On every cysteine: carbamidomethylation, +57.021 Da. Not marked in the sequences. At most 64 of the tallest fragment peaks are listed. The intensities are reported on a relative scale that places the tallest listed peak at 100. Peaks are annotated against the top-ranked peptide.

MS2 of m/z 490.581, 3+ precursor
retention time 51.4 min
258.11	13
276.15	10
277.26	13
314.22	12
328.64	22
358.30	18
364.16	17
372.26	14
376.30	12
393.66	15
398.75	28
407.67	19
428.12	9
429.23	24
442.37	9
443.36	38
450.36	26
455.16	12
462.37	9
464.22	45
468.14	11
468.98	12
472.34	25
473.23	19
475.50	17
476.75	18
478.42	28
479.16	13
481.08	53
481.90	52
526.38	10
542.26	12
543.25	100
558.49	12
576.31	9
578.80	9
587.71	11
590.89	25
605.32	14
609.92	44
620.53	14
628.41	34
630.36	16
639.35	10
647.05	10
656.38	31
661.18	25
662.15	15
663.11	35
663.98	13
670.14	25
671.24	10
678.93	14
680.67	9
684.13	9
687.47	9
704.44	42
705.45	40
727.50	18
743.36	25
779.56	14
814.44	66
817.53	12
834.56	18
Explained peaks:
- 314.22: y2
- 429.23: y3
- 543.25: y4
- 656.38: y5
- 630.36: b5
- 743.36: b6
- 372.26: b6++
- 814.44: b7
- 407.67: b7++
- 464.22: b8++
- 578.80: b10++
- 639.35: y5-NH3
Best hit: TYHEVIAINDER[+10.0083] - 0.99
PTMs: a heavy SILAC label on R12 | Calculated monoisotopic mass: 1468.7186 Da | Protein match: Coenzyme A disulfide reductase (cdr, A6QFI1)

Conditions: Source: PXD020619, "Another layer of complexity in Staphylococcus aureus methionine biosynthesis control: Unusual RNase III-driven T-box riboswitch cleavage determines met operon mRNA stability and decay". The biological source of the sample is Staphylococcus aureus subsp. aureus str. Newman. The enzyme used for digestion was trypsin. Tandem mass spectra were obtained by CID. Fragments were measured at unit resolution, so match them within 0.5 m/z.